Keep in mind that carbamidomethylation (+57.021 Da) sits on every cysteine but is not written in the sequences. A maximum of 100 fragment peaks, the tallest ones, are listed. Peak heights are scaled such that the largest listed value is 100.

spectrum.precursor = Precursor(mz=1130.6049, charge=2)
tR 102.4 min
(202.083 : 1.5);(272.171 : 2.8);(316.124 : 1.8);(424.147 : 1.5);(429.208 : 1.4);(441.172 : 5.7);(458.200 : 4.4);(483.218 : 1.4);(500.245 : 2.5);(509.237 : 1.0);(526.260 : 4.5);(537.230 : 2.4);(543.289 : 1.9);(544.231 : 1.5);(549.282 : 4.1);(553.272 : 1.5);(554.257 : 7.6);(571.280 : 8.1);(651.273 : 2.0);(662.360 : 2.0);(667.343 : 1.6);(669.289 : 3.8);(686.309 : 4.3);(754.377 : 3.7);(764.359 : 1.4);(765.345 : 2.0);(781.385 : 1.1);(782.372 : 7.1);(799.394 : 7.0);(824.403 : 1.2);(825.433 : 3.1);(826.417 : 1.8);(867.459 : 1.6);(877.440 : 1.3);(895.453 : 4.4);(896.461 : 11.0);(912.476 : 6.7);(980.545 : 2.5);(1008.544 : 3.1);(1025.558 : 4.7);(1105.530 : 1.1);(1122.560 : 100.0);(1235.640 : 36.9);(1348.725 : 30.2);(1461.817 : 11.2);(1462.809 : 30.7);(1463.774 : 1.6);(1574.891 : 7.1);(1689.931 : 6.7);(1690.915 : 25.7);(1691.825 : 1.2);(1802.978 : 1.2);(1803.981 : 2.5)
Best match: AASNNIDILLLPEAYLGGYPR
Estimated confidence: 0.99
PTMs: none
Mass error: +2.4 ppm
Matched intensity: 75%
Bond coverage: 12 of 20
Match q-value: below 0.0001
From protein: CN hydrolase domain-containing protein (SMACR_04139, A0A8S8ZP07)
Order taken from the database: A1-N5, P12-E13, G17-Y19, P20-R21
Ions assigned: y2 = 272.171, y5 = 549.282, y6 = 662.360, y7 = 825.433, y8 = 896.461, y10 = 1122.560, y11 = 1235.640, y12 = 1348.725, y13 = 1461.817, y14 = 1574.891, y15 = 1689.931, b5 = 458.200, b6 = 571.280, b7 = 686.309, b8 = 799.394, b9 = 912.476, b10 = 1025.558, y10-NH3 = 1105.530, b5-NH3 = 441.172, b6-H2O = 553.272, b6-NH3 = 554.257, b7-NH3 = 669.289, b8-H2O = 781.385, b8-NH3 = 782.372, b9-NH3 = 895.453, b10-NH3 = 1008.544, a6 = 543.289, internal SN = 202.083, internal SNN = 316.124, internal SNNI = 429.208

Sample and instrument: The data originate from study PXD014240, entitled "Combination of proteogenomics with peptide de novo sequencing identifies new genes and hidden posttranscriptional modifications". Taxonomy: Sordaria macrospora. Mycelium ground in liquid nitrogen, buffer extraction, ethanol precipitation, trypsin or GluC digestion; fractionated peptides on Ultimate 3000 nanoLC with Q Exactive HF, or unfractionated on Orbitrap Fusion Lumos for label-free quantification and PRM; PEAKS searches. Protease: trypsin.